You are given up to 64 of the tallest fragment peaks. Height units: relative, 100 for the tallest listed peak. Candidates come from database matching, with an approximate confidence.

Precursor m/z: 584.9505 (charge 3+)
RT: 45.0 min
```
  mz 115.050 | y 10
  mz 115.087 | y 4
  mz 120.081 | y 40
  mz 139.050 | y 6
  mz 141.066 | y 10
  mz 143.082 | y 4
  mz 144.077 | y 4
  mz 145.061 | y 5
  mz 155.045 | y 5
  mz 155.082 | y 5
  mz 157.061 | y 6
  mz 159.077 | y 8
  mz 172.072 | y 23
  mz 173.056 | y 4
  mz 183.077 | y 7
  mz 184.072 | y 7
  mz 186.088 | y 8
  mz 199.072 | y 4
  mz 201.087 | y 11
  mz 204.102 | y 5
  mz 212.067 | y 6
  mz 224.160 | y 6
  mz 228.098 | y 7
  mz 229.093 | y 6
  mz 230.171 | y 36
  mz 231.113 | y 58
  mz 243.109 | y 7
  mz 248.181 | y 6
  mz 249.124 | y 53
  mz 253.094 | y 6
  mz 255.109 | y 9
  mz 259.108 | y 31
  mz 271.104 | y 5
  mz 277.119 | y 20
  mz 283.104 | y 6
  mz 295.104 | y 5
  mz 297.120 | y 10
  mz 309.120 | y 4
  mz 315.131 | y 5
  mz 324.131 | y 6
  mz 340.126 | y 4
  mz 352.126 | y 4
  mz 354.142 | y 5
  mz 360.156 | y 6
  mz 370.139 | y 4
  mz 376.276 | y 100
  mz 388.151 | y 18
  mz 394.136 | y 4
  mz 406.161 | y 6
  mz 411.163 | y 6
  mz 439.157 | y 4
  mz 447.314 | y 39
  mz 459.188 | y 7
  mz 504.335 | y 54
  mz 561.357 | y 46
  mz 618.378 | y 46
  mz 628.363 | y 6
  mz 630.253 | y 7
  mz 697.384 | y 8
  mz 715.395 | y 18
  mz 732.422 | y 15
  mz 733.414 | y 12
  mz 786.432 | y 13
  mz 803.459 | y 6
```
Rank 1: EFEANGGSSAANGGGAK(tmt)
Reliability: confident
Modifications: a TMT 6/10/11-plex tag on K17
Error: +1.1 ppm
Matched intensity: 75%
Bonds covered: 9 of 16
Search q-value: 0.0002
Organism: Drosophila melanogaster
Precursor neutral mass: 1751.830 Da
Residues the ladder does not order: E1-F2, A4-A10
Marked peaks: 115.050 [internal GG] | 115.087 [internal AA-CO] | 120.081 [immonium F] | 141.066 [internal SA-H2O] | 143.082 [internal AA] | 144.077 [internal NG-CO] | 145.061 [internal GS] | 159.077 [internal SA] | 172.072 [internal NG] | 183.077 [internal EA-H2O] | 186.088 [internal AN] | 201.087 [internal EA] | 224.160 [y2++] | 229.093 [internal NGG] | 230.171 [intact tag] | 243.109 [internal ANG] | 249.124 [a2] | 259.108 [b2-H2O] | 277.119 [b2] | 297.120 [internal EAN-H2O] | 315.131 [internal EAN] | 376.276 [y1] | 388.151 [b3-H2O] | 406.161 [b3] | 447.314 [y2] | 459.188 [b4-H2O] | 504.335 [y3] | 561.357 [y4] | 618.378 [y5] | 630.253 [b6-H2O] | 715.395 [y6-NH3] | 732.422 [y6] | 786.432 [y7-NH3] | 803.459 [y7]

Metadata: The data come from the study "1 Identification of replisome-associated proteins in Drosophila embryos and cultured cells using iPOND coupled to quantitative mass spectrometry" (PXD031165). The sample originates from Drosophila melanogaster. Sample conditions: extract: iPOND streptavidin pull-down of EdU-labelled nascent chromatin; multiplexed conditions: EdU pulse and thymidine chase replicates. Proteins were proteolysed with trypsin. The technique used to fragment the peptides was HCD.